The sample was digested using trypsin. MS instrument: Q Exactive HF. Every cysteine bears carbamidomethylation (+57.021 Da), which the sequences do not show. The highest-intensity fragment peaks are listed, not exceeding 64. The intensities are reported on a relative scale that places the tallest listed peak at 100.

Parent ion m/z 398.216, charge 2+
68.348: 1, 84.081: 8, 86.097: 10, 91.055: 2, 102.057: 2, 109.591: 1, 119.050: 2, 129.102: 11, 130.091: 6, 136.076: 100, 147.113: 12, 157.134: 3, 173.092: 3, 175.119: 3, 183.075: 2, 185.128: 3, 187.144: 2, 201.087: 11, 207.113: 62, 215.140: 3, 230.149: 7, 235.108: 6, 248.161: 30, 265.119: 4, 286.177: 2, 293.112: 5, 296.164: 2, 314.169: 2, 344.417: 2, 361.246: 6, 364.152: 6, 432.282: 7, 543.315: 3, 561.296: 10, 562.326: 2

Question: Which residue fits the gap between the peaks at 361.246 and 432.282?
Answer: It works out to 71.036, which fits alanine (A) (residue mass 71.037).

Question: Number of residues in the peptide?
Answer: The peptide is 7 residues long.

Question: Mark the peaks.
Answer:
y1 +K 147.11
y2 +T 248.16
y3 +I 361.25
y4 +A 432.28
b2 +AY 235.11
b3 +E 364.15
y1-H2O 129.10
y2-H2O 230.15
y5-H2O 543.32
a2 207.11
int. AI-CO 157.13
int. EA-CO 173.09
int. EA-H2O 183.08
int. AI 185.13
int. IT-CO 187.14
int. EA 201.09
int. IT 215.14
int. YE-CO 265.12
int. AIT 286.18
int. YE 293.11
int. EAI 314.17
imm K-NH3 84.08
imm L/I 86.10
imm E 102.06
imm Y 136.08

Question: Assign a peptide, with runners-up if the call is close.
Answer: AYEAITK (confident)

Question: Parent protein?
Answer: DNA-directed RNA polymerase subunit beta (rpoB, Q04IK6, Streptococcus pneumoniae), residues 1105 to 1111.